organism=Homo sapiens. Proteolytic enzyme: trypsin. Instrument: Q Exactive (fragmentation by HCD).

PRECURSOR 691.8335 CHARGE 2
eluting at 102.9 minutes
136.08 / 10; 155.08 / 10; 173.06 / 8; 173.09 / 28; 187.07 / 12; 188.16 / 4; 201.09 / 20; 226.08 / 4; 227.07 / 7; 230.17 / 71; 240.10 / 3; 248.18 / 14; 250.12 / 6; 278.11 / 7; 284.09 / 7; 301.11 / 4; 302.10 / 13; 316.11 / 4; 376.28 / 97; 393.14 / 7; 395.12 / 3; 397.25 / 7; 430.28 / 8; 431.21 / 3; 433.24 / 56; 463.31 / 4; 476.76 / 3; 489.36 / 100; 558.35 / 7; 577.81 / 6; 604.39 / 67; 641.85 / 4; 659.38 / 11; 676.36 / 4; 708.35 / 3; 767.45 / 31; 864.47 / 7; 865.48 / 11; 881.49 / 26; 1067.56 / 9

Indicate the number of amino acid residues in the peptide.
The peptide is 10 residues long.

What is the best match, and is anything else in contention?
#1 AEDGENYDIK(tmt)	99%

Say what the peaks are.
Y immonium (136.08), internal DG (173.06), a2 (173.09), internal GE (187.07), b2 (201.09), intact tag (230.17), internal NY-CO (250.12), internal NY (278.11), internal EDG-H2O (284.09), internal GEN (301.11), internal EDG (302.10), b3 (316.11), y1 (376.28), internal NYD (393.14), y2 (489.36), y3 (604.39), y4 (767.45), y5-NH3 (864.47), y5 (881.49), y7 (1067.56)

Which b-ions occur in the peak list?
b2 and b3.

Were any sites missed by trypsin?
There are none.